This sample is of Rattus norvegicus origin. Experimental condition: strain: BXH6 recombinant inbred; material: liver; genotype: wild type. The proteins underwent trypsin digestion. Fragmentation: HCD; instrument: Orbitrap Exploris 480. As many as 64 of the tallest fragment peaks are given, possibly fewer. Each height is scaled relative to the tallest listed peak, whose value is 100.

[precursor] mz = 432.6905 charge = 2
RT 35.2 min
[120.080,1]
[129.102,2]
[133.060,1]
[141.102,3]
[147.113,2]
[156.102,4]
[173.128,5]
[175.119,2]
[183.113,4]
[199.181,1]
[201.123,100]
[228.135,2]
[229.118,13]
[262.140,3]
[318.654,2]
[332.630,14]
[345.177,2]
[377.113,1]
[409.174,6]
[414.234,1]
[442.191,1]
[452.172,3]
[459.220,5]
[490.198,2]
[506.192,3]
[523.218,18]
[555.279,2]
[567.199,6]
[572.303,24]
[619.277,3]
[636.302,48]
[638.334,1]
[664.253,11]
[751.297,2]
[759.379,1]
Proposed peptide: LSPDQC(+45.99)R
Confidence: 0.99
Runners-up: none close
Modified residues: methylthio (MMTS) blocking on C6
Chemical formula: C33H57N11O12S2
Theoretical neutral mass: 863.3630 Da
Mass error: +4.0 ppm
Share of listed intensity explained: 48%
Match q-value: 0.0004
Protein: Acylamino-acid-releasing enzyme (Apeh, P13676)
Residues: 307-313
Species: Rattus norvegicus
Precursor neutral mass: 863.366 Da
Order taken from the database: L1-S2, Q5-C6
Assigned peaks: a2 = 173.128, y1 = 175.119, b2-H2O = 183.113, b2 = 201.123, y5++ = 332.630, y3 = 452.172, y4 = 567.199, y5 = 664.253